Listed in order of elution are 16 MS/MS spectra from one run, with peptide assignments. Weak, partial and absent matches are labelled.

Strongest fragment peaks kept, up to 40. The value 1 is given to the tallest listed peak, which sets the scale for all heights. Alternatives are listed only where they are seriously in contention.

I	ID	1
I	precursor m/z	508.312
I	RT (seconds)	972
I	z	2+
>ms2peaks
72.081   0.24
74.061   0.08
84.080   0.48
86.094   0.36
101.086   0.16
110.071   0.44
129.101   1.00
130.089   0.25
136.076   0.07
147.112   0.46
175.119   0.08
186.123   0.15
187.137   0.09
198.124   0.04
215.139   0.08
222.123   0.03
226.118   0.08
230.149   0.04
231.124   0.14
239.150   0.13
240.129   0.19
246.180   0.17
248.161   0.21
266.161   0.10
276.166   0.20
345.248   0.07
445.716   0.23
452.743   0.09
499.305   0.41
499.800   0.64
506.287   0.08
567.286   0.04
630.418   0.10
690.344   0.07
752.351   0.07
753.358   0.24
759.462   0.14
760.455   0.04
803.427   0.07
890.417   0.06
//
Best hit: QKEATIVVK
Reliability: 99%
Mods: none
Intensity explained: 59%
Order taken from the database: Q1-K2, A4-I6
Annotated peaks:
m/z 147.112: y1
m/z 246.180: y2
m/z 345.248: y3
m/z 630.418: y6
m/z 759.462: y7
m/z 129.101: y1-H2O
m/z 239.150: b2-H2O
m/z 240.129: b2-NH3
m/z 499.305: prec-H2O 2+
m/z 499.800: prec-NH3 2+
m/z 72.081: immonium V
m/z 74.061: immonium T
m/z 84.080: immonium K-NH3
m/z 86.094: immonium L/I

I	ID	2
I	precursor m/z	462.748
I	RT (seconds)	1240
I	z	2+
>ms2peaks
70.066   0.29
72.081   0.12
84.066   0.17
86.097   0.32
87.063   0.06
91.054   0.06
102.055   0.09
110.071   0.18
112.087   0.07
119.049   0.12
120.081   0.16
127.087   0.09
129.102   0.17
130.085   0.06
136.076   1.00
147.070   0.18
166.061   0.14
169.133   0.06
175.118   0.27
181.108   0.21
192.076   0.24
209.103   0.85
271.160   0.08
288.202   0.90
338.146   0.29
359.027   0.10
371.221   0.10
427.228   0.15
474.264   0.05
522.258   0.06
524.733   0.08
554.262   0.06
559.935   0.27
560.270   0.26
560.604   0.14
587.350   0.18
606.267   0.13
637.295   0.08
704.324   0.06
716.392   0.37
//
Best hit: AHEIADLR
Reliability: 99%
Mods: none
Intensity explained: 49%
Source protein: Alpha-1,4 glucan phosphorylase (GSMUA_145150.1, A0A804IYT3)
Order taken from the database: A5-D6
Annotated peaks:
m/z 175.118: y1
m/z 288.202: y2
m/z 474.264: y4
m/z 587.350: y5
m/z 716.392: y6
m/z 427.228: y7 2+
m/z 209.103: b2
m/z 338.146: b3
m/z 637.295: b6
m/z 181.108: a2
m/z 86.097: immonium L/I
m/z 102.055: immonium E
m/z 110.071: immonium H
m/z 112.087: immonium R-NH3

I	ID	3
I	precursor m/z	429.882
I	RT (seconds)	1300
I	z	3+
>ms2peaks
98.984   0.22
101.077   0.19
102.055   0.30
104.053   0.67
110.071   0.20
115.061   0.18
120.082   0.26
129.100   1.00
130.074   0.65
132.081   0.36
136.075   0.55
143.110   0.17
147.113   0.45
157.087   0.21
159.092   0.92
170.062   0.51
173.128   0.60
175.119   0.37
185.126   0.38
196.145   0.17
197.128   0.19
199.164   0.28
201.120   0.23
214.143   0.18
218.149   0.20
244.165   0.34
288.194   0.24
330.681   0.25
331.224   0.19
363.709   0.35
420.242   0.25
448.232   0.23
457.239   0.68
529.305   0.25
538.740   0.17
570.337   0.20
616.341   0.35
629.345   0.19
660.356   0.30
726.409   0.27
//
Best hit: WTSPGTEERPK
Reliability: 90%
Mods: none
Intensity explained: 23%
Order taken from the database: W1-S3, P4-E7, E8-R9
Annotated peaks:
m/z 147.113: y1
m/z 244.165: y2
m/z 529.305: y4
m/z 457.239: y8 2+
m/z 448.232: y8-H2O 2+
m/z 102.055: immonium E
m/z 159.092: immonium W

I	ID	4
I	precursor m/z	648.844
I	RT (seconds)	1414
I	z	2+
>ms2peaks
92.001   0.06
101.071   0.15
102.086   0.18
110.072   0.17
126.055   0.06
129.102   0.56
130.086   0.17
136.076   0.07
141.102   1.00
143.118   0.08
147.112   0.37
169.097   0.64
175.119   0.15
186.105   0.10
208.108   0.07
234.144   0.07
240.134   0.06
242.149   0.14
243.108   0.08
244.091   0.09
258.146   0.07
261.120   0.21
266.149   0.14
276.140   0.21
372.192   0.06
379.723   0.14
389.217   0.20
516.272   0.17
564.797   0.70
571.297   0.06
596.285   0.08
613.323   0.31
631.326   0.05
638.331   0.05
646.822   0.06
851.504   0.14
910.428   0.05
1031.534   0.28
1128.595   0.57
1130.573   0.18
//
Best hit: APPPSASSPTGLSK
Reliability: 65%
Competing matches: PAPPSASSPTGLSK - 25%
Different peptides fit this precursor.
Annotated peaks (best match):
m/z 147.112: y1
m/z 234.144: y2
m/z 1031.534: y11
m/z 516.272: y11 2+
m/z 1128.595: y12
m/z 564.797: y12 2+
m/z 613.323: y13 2+
m/z 169.097: b2
m/z 266.149: b3
m/z 129.102: y1-H2O
m/z 130.086: y1-NH3
m/z 141.102: a2
m/z 240.134: internal-GLS-H2O
m/z 258.146: internal-GLS

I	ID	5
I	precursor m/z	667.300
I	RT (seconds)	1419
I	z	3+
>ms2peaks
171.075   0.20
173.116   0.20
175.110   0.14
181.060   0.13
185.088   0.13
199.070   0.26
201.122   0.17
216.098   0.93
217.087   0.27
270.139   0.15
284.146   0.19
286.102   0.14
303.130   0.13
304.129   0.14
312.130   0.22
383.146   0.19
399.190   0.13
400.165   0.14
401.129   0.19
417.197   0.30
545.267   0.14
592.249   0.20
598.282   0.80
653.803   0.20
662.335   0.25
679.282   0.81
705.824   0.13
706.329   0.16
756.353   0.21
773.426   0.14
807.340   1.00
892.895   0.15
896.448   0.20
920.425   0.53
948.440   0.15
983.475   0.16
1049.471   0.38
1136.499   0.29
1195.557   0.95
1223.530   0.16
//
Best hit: TNSDATSQPDSPHSAKDEL
Reliability: 90%
Mods: none
Intensity explained: 43%
Order taken from the database: T1-N2, D4-A5, S7-Q8, P9-D10, P12-H13, S14-L19
Annotated peaks:
m/z 662.335: y6
m/z 896.448: y8
m/z 983.475: y9
m/z 1195.557: y11
m/z 598.282: y11 2+
m/z 705.824: y13 2+
m/z 756.353: y14 2+
m/z 892.895: y17 2+
m/z 216.098: b2
m/z 303.130: b3
m/z 653.803: y12-NH3 2+
m/z 199.070: b2-NH3
m/z 286.102: b3-NH3
m/z 401.129: b4-NH3
m/z 706.329: y13 2+ iso1

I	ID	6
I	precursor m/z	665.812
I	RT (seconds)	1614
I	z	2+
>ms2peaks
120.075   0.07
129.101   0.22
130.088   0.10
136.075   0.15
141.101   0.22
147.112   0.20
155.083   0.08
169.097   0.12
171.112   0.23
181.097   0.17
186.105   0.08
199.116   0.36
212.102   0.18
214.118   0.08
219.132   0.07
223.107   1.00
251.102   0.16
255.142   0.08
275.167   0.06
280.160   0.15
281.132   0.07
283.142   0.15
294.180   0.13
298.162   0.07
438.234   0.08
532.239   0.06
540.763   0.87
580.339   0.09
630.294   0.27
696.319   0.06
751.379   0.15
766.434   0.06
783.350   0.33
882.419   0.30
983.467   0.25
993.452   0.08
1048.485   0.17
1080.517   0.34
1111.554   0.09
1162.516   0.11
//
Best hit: SYPTVSEEYQK
Reliability: 99%
Mods: none
Intensity explained: 55%
Order taken from the database: S1-Y2
Annotated peaks:
m/z 147.112: y1
m/z 275.167: y2
m/z 438.234: y3
m/z 696.319: y5
m/z 783.350: y6
m/z 882.419: y7
m/z 983.467: y8
m/z 1080.517: y9
m/z 540.763: y9 2+
m/z 251.102: b2
m/z 129.101: y1-H2O
m/z 130.088: y1-NH3
m/z 223.107: a2
m/z 136.075: immonium Y

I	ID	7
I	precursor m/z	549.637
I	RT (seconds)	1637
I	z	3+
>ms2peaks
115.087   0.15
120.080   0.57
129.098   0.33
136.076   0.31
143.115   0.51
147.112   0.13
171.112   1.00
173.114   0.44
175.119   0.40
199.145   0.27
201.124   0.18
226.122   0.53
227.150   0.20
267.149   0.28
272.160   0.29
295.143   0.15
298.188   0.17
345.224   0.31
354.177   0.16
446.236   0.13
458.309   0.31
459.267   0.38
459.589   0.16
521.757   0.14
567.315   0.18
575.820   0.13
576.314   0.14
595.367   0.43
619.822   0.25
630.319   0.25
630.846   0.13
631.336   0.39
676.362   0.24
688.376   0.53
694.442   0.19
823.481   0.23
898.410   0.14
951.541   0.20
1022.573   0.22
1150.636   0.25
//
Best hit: VATPQQAQEVHLAVR
Reliability: 99%
Mods: none
Intensity explained: 52%
Order taken from the database: V1-A2, P4-Q5, A13-V14
Annotated peaks:
m/z 175.119: y1
m/z 345.224: y3
m/z 173.114: y3 2+
m/z 458.309: y4
m/z 595.367: y5
m/z 298.188: y5 2+
m/z 694.442: y6
m/z 823.481: y7
m/z 951.541: y8
m/z 1022.573: y9
m/z 1150.636: y10
m/z 575.820: y10 2+
m/z 688.376: y12 2+
m/z 171.112: b2
m/z 272.160: b3
m/z 567.315: y10-NH3 2+
m/z 630.846: y11-H2O 2+
m/z 631.336: y11-NH3 2+
m/z 354.177: internal-PQQ

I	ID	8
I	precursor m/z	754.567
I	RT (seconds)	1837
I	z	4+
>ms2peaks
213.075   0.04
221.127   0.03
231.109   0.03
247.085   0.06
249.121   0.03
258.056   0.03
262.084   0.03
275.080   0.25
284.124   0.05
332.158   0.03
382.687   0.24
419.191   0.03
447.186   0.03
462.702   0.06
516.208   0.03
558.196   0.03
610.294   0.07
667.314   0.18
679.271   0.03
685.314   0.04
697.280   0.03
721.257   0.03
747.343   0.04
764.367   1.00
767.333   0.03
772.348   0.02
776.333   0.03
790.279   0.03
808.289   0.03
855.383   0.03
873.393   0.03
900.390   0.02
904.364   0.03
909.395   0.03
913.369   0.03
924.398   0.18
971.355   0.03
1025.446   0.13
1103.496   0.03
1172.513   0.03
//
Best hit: NC[+57.0215]PDAYSYPKDDQTSTFTC[+57.0215]PGGTNYR
Reliability: 90%
Mods: carbamidomethylation on C2 and carbamidomethylation on C19
Intensity explained: 86%
Order taken from the database: N1-C2, P3-A5, P9-T16, G22-R26
Annotated peaks:
m/z 610.294: y5
m/z 667.314: y6
m/z 764.367: y7
m/z 382.687: y7 2+
m/z 924.398: y8
m/z 462.702: y8 2+
m/z 1025.446: y9
m/z 1172.513: y10
m/z 275.080: b2
m/z 558.196: b5
m/z 721.257: b6
m/z 808.289: b7
m/z 971.355: b8
m/z 747.343: y7-NH3
m/z 258.056: b2-NH3
m/z 790.279: b7-H2O
m/z 913.369: b16-H2O 2+
m/z 247.085: a2
m/z 221.127: internal-TF-CO
m/z 249.121: internal-TF
m/z 262.084: internal-TC[+57.0215]
m/z 284.124: internal-PDA
m/z 447.186: internal-PDAY
m/z 685.314: internal-PKDDQT
m/z 697.280: internal-PDAYSY

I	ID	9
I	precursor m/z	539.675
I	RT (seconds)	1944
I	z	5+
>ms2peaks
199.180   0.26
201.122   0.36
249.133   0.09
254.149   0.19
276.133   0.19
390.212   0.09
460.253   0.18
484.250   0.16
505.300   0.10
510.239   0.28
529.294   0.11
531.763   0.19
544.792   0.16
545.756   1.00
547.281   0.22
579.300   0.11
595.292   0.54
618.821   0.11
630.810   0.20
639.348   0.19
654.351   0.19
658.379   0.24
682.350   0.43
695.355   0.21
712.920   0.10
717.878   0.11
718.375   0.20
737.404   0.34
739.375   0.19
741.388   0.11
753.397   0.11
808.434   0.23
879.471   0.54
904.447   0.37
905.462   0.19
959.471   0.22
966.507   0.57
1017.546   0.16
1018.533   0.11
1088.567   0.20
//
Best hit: HKEHLGEMGAVAAGAFALYEKHEAK
Reliability: 90%
Mods: none
Intensity explained: 47%
Order taken from the database: H1-G9, G14-F16, E20-K21, H22-K25
Annotated peaks:
m/z 484.250: y4
m/z 741.388: y6
m/z 904.447: y7
m/z 1017.546: y8
m/z 1088.567: y9
m/z 544.792: y9 2+
m/z 682.350: y12 2+
m/z 717.878: y13 2+
m/z 753.397: y14 2+
m/z 510.239: b9 2+
m/z 545.756: b10 2+
m/z 595.292: b11 2+
m/z 630.810: b12 2+
m/z 201.122: y2-NH3
m/z 249.133: b2-NH3
m/z 276.133: internal-GAF

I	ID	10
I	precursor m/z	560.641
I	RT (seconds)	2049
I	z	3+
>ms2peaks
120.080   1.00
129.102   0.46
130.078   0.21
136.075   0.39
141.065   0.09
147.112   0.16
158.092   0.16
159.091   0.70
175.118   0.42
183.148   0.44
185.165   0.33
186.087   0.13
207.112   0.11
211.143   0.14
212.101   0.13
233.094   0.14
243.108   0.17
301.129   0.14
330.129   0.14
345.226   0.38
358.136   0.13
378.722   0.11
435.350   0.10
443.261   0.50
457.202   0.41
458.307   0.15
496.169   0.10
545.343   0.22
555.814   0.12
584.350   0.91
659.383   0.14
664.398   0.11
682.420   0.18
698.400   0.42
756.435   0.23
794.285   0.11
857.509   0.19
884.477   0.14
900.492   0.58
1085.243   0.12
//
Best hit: VDNQIPLSGPNSIIGR
Reliability: 99%
Mods: none
Intensity explained: 28%
Order taken from the database: V1-Q4, P6-L7, S8-G9, I14-G15
Annotated peaks:
m/z 175.118: y1
m/z 345.226: y3
m/z 458.307: y4
m/z 545.343: y5
m/z 659.383: y6
m/z 756.435: y7
m/z 378.722: y7 2+
m/z 900.492: y9
m/z 555.814: y11 2+
m/z 457.202: b4
m/z 158.092: y1-NH3
m/z 358.136: internal-DNQ

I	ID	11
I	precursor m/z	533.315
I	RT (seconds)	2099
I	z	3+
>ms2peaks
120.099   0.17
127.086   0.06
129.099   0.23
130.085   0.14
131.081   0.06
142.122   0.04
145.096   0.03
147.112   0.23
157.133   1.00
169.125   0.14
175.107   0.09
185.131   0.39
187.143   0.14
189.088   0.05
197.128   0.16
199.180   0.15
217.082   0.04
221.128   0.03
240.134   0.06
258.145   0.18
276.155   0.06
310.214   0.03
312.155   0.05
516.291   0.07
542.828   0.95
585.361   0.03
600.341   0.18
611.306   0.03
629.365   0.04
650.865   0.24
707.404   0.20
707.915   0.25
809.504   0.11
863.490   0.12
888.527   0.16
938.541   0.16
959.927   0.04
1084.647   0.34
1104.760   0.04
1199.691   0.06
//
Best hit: ALLTDPVFRPLVEK
Reliability: 99%
Mods: none
Intensity explained: 62%
Order taken from the database: A1-L2, P6-V7, F8-R9, P10-V12
Annotated peaks:
m/z 147.112: y1
m/z 276.155: y2
m/z 585.361: y5
m/z 888.527: y7
m/z 1084.647: y9
m/z 542.828: y9 2+
m/z 600.341: y10 2+
m/z 650.865: y11 2+
m/z 707.404: y12 2+
m/z 130.085: y1-NH3
m/z 258.145: y2-H2O
m/z 157.133: a2
m/z 189.088: internal-TD-CO
m/z 197.128: internal-PV
m/z 217.082: internal-TD
m/z 310.214: internal-PLV
m/z 312.155: internal-DPV

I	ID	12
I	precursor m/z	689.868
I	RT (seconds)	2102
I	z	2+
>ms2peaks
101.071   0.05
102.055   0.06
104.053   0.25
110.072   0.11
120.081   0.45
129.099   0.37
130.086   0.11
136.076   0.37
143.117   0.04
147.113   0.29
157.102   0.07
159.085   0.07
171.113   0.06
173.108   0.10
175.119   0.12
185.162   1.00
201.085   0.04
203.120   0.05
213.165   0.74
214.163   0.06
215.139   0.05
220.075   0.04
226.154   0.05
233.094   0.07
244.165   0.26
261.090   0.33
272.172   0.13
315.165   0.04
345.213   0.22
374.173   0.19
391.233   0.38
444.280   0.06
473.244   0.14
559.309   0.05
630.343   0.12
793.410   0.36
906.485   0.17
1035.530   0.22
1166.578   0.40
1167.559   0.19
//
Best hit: IVMELYADVTPK
Reliability: 99%
Mods: none
Intensity explained: 60%
Order taken from the database: I1-V2
Annotated peaks:
m/z 147.113: y1
m/z 244.165: y2
m/z 345.213: y3
m/z 444.280: y4
m/z 559.309: y5
m/z 630.343: y6
m/z 793.410: y7
m/z 906.485: y8
m/z 1035.530: y9
m/z 1166.578: y10
m/z 473.244: b4
m/z 130.086: y1-NH3
m/z 226.154: y2-H2O
m/z 185.162: a2
m/z 233.094: internal-ME-CO
m/z 261.090: internal-ME
m/z 374.173: internal-MEL
m/z 102.055: immonium E
m/z 104.053: immonium M
m/z 136.076: immonium Y

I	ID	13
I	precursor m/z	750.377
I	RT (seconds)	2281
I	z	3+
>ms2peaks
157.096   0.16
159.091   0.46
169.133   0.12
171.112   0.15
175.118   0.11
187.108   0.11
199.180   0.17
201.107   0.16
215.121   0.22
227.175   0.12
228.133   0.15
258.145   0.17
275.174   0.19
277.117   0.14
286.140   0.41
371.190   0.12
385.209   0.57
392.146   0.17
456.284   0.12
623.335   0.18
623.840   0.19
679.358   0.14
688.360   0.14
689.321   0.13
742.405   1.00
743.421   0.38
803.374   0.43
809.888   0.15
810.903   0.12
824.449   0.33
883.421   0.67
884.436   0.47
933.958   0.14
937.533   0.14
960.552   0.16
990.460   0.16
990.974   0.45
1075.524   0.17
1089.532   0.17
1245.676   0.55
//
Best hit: VGLDVFEDEPFMKPGLAEQK
Reliability: 90%
Mods: none
Intensity explained: 48%
Order taken from the database: E7-E9, P10-K13, P14-E18, Q19-K20
Annotated peaks:
m/z 275.174: y2
m/z 742.405: y7
m/z 1245.676: y11
m/z 623.335: y11 2+
m/z 809.888: y14 2+
m/z 883.421: y15 2+
m/z 990.460: y17 2+
m/z 1075.524: y19 2+
m/z 157.096: b2
m/z 385.209: b4
m/z 258.145: y2-NH3
m/z 286.140: internal-GLD
m/z 371.190: internal-GLAE
m/z 392.146: internal-FED
m/z 623.840: y11 2+ iso1

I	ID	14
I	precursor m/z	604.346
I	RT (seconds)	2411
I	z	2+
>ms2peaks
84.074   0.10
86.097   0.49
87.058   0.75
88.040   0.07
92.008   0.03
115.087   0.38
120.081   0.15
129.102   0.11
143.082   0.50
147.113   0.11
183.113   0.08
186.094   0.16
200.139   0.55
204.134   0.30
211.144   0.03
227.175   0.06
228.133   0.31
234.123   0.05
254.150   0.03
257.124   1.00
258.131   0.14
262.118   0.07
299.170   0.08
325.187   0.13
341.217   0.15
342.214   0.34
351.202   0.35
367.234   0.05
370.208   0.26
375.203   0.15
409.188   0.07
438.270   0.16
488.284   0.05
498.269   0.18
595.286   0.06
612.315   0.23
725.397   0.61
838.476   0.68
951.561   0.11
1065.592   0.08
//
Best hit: AANIILNFFGK
Reliability: 99%
Mods: none
Intensity explained: 81%
Order taken from the database: none
Annotated peaks:
m/z 147.113: y1
m/z 204.134: y2
m/z 351.202: y3
m/z 498.269: y4
m/z 612.315: y5
m/z 725.397: y6
m/z 838.476: y7
m/z 951.561: y8
m/z 1065.592: y9
m/z 143.082: b2
m/z 257.124: b3
m/z 370.208: b4
m/z 129.102: y1-H2O
m/z 595.286: y5-NH3
m/z 115.087: a2
m/z 342.214: a4
m/z 200.139: internal-NI-CO
m/z 227.175: internal-II
m/z 228.133: internal-NI
m/z 234.123: internal-NF-CO
m/z 262.118: internal-NF
m/z 299.170: internal-ANI
m/z 341.217: internal-NII
m/z 375.203: internal-LNF
m/z 409.188: internal-NFF
m/z 488.284: internal-ILNF
m/z 86.097: immonium L/I
m/z 120.081: immonium F

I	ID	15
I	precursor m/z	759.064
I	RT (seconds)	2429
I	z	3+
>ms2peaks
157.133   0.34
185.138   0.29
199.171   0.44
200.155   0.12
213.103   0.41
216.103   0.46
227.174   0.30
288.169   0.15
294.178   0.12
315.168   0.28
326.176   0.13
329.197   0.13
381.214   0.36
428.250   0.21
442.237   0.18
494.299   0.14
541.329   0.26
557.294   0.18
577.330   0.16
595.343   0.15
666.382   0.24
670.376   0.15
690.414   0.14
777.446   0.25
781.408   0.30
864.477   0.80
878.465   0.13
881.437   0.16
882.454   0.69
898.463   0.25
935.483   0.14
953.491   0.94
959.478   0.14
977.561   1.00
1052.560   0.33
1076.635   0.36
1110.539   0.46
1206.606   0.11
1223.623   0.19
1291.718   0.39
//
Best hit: AIGSDLLNNPDLVATDATISFK
Reliability: 99%
Mods: none
Intensity explained: 45%
Order taken from the database: A1-L6, P10-D11, F21-K22
Annotated peaks:
m/z 294.178: y2
m/z 381.214: y3
m/z 494.299: y4
m/z 595.343: y5
m/z 666.382: y6
m/z 781.408: y7
m/z 882.454: y8
m/z 953.491: y9
m/z 1052.560: y10
m/z 557.294: b6
m/z 670.376: b7
m/z 898.463: b9
m/z 1110.539: b11
m/z 1223.623: b12
m/z 577.330: y5-H2O
m/z 935.483: y9-H2O
m/z 881.437: b9-NH3
m/z 1206.606: b12-NH3
m/z 157.133: a2
Apparently also in the isolation window: LISQVISSLTTSLR [z=2] - b2 227.174, y6 690.414, y7 777.446, y8 864.477, y9 977.561, y10 1076.635, y12 1291.718

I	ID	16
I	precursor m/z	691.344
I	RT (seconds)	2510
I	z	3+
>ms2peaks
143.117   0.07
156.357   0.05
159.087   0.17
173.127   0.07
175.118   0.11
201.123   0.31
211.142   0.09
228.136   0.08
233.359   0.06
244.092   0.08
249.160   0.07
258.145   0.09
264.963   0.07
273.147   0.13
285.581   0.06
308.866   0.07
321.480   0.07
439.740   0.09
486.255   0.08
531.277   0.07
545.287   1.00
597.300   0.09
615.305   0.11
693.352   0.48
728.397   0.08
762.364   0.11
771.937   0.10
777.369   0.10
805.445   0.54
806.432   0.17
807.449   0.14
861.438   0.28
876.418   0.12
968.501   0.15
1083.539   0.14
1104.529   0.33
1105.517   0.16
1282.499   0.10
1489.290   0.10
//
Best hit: DLKEEFVQDYIFPC[+57.0215]LR
Reliability: 99%
Mods: carbamidomethylation on C14
Intensity explained: 59%
Source protein: argininosuccinate synthase (GSMUA_77580.1, A0A804I5U4)
Order taken from the database: D1-E4, I11-F12, P13-L15
Annotated peaks:
m/z 175.118: y1
m/z 545.287: y4
m/z 273.147: y4 2+
m/z 805.445: y6
m/z 968.501: y7
m/z 1083.539: y8
m/z 486.255: b4
m/z 615.305: b5
m/z 762.364: b6
m/z 861.438: b7
m/z 1104.529: b9
m/z 597.300: y9-H2O 2+
m/z 201.123: a2
m/z 228.136: internal-VQ
m/z 244.092: internal-QD
m/z 258.145: internal-KE

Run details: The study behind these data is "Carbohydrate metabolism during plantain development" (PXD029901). The material is from Musa AAB Group. Sample details: material: fruit pulp; extract: phenol extraction, ammonium acetate precipitation, tryptic digest. The sample was digested using trypsin. Data acquired on Q Exactive.